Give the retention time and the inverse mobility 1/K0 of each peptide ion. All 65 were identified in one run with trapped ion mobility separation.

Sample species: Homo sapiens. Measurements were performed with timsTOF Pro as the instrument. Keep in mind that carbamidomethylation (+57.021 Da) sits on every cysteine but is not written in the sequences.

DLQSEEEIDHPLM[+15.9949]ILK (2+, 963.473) RT 64.5 min; 1/K0 = 1.199
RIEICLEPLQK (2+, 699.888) RT 54.6 min; 1/K0 = 1.002
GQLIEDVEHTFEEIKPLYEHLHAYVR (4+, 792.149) RT 97.3 min; 1/K0 = 1.025
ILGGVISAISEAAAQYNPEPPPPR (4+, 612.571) RT 92.8 min; 1/K0 = 0.919
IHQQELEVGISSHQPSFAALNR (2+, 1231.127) RT 54.2 min; 1/K0 = 1.307
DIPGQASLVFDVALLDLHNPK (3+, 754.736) RT 100.7 min; 1/K0 = 1.006
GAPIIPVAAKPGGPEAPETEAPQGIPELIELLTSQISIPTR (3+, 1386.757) RT 110.8 min; 1/K0 = 1.240
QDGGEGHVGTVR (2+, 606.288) RT 11.7 min; 1/K0 = 0.921
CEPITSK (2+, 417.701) RT 8.6 min; 1/K0 = 0.766
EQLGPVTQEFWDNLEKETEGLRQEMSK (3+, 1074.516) RT 100.6 min; 1/K0 = 1.189
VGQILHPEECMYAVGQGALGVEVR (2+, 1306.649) RT 72.1 min; 1/K0 = 1.344
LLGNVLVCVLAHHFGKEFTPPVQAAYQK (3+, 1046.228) RT 88.3 min; 1/K0 = 1.197
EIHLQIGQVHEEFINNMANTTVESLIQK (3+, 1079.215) RT 87.5 min; 1/K0 = 1.111
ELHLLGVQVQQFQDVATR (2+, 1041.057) RT 72.8 min; 1/K0 = 1.239
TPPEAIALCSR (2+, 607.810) RT 41.4 min; 1/K0 = 0.902
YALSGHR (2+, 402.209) RT 7.4 min; 1/K0 = 0.773
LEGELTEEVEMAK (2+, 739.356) RT 53.2 min; 1/K0 = 1.018
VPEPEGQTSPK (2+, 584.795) RT 21.4 min; 1/K0 = 0.910
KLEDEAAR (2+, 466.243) RT 4.5 min; 1/K0 = 0.821
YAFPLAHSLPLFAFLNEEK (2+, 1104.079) RT 103.9 min; 1/K0 = 1.289
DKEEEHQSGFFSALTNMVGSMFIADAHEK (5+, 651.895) RT 102.9 min; 1/K0 = 0.942
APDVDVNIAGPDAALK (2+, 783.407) RT 59.4 min; 1/K0 = 1.052
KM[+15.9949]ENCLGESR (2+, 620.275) RT 3.7 min; 1/K0 = 0.911
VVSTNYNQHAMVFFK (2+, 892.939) RT 52.1 min; 1/K0 = 1.142
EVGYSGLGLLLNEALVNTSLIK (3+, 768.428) RT 108.4 min; 1/K0 = 1.020
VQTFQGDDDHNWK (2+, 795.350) RT 31.2 min; 1/K0 = 1.056
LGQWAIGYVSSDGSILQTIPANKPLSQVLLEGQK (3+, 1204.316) RT 98.3 min; 1/K0 = 1.222
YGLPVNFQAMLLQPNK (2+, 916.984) RT 91.2 min; 1/K0 = 1.157
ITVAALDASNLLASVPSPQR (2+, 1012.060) RT 86.4 min; 1/K0 = 1.270
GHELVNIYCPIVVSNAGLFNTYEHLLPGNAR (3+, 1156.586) RT 95.7 min; 1/K0 = 1.137
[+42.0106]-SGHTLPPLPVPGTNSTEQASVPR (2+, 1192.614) RT 67.5 min; 1/K0 = 1.262
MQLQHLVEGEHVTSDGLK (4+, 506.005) RT 48.3 min; 1/K0 = 0.872
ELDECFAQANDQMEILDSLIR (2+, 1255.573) RT 100.8 min; 1/K0 = 1.321
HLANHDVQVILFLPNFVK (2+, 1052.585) RT 82.0 min; 1/K0 = 1.279
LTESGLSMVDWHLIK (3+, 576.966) RT 74.7 min; 1/K0 = 0.896
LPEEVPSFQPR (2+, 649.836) RT 53.0 min; 1/K0 = 0.938
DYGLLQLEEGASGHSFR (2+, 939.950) RT 67.6 min; 1/K0 = 1.195
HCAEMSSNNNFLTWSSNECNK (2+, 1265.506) RT 50.6 min; 1/K0 = 1.292
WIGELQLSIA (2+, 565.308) RT 91.7 min; 1/K0 = 0.892
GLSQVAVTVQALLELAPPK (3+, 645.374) RT 106.6 min; 1/K0 = 0.918
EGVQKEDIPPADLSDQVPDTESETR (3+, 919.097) RT 52.1 min; 1/K0 = 0.968
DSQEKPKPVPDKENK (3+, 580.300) RT 4.2 min; 1/K0 = 0.801
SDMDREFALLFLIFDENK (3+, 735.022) RT 108.7 min; 1/K0 = 0.884
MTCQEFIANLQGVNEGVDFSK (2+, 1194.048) RT 80.0 min; 1/K0 = 1.297
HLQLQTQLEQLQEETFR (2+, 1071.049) RT 72.9 min; 1/K0 = 1.244
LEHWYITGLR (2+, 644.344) RT 54.2 min; 1/K0 = 0.971
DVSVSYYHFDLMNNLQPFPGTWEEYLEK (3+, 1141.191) RT 104.3 min; 1/K0 = 1.117
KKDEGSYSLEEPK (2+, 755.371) RT 21.2 min; 1/K0 = 0.991
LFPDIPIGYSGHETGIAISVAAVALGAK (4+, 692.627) RT 101.5 min; 1/K0 = 1.011
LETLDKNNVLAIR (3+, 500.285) RT 51.1 min; 1/K0 = 0.810
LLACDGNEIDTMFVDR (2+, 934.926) RT 73.0 min; 1/K0 = 1.139
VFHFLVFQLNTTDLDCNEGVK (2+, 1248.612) RT 89.5 min; 1/K0 = 1.342
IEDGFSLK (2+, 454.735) RT 42.6 min; 1/K0 = 0.813
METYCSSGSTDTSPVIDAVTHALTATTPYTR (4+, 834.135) RT 91.9 min; 1/K0 = 1.073
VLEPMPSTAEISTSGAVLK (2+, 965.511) RT 67.1 min; 1/K0 = 1.210
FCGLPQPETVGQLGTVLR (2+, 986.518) RT 80.1 min; 1/K0 = 1.184
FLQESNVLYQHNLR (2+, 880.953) RT 49.8 min; 1/K0 = 1.169
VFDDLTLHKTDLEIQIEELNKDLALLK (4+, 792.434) RT 99.4 min; 1/K0 = 1.038
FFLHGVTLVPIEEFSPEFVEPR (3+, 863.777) RT 101.4 min; 1/K0 = 0.969
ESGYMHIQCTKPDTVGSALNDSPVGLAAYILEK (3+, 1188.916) RT 89.8 min; 1/K0 = 1.167
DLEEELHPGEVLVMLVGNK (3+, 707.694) RT 96.5 min; 1/K0 = 0.970
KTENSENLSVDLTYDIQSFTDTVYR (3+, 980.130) RT 95.2 min; 1/K0 = 1.045
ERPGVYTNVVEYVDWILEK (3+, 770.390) RT 103.2 min; 1/K0 = 0.934
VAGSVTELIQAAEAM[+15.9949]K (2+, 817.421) RT 71.2 min; 1/K0 = 1.071
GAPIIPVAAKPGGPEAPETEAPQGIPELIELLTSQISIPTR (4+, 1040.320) RT 110.8 min; 1/K0 = 1.177